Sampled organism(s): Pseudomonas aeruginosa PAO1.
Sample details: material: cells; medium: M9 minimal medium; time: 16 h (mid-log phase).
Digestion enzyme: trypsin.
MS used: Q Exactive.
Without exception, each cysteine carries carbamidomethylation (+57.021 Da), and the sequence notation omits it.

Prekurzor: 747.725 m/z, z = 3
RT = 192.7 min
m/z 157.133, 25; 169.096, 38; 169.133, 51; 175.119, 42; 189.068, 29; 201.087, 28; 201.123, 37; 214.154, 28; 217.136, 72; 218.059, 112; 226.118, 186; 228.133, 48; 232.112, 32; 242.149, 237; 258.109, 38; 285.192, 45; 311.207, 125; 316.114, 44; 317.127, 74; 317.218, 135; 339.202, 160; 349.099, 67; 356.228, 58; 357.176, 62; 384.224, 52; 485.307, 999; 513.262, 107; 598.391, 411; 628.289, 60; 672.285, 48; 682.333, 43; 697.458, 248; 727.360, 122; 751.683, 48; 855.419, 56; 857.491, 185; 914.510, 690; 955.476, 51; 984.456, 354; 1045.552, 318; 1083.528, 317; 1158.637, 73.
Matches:
* AGIAAEDVQEVIMGCVLPAGLK, near certain, 99%
Mods: only the fixed ones
Matched intensity: 90%
Bond coverage: 15 of 21
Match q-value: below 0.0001
Taxon: Pseudomonas aeruginosa
Fragment annotation: 317.218 [y3+], 485.307 [y5+], 598.391 [y6+], 697.458 [y7+], 857.491 [y8+], 914.510 [y9+], 1045.552 [y10+], 1158.637 [y11+], 242.149 [b3+], 384.224 [b5+], 513.262 [b6+], 628.289 [b7+], 727.360 [b8+], 855.419 [b9+], 984.456 [b10+], 1083.528 [b11+], 214.154 [a3+], 356.228 [a5+], 169.096 [internal PA], 189.068 [internal MG], 201.087 [internal AE], 218.059 [internal GC], 226.118 [internal PAG], 228.133 [internal VQ], 258.109 [internal QE], 316.114 [internal AED], 317.127 [internal GCV], 339.202 [internal LPAG], 349.099 [internal MGC], 357.176 [internal VQE]